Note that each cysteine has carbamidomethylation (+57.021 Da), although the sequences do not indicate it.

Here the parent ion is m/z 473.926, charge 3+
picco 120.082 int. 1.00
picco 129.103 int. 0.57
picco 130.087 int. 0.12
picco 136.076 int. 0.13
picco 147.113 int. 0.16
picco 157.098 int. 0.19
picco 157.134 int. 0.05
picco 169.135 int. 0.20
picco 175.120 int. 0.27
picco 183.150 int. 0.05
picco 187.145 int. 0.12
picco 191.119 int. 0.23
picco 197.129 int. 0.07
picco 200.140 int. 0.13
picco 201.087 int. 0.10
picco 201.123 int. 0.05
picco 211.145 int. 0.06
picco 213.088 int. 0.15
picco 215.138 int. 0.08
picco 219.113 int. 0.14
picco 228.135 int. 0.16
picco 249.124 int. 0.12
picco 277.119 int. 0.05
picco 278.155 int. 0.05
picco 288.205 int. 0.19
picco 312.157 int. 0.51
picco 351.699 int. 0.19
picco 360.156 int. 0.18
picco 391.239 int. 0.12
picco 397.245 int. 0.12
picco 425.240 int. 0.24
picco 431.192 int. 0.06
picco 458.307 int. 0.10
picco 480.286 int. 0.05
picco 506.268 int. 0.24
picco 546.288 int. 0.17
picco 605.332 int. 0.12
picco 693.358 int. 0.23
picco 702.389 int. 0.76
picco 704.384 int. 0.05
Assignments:
120.082 imm F
129.103 a2
130.087 y1-NH3
147.113 y1
157.098 b2
169.135 internal-PV-CO
183.150 internal-IP-CO
187.145 internal-TI-CO
191.119 internal-AF-CO
197.129 internal-PV
200.140 a3
211.145 internal-IP
215.138 internal-TI
219.113 internal-AF
228.135 b3
249.124 internal-FE-CO
277.119 internal-FE
278.155 y2
312.157 internal-PVD
351.699 y6++
391.239 y3
425.240 internal-IPVD
506.268 y4
605.332 y5
702.389 y6
Candidate sequences:
1. GVAFETIPVDLMK - 99%
Modified residues: none | Cleavages seen: 8 of 12 | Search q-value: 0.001 | Protein: Glutathione S-transferase F9 (GSTF9, O80852) | Location: 24-36 | Protein's organism: Arabidopsis thaliana | Order not fixed by the main ion series: G1-V2, F4-I7

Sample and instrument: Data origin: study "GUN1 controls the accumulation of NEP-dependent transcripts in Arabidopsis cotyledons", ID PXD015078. In terms of species, the sample is from Arabidopsis thaliana. Recorded for this sample: strain: Col-0; genotype: wild type; material: seedlings (cotyledons); treatment: none (no lincomycin); time: 6 days after sowing; extract: soluble protein fraction. The proteins underwent trypsin digestion. Spectra were acquired on Q Exactive.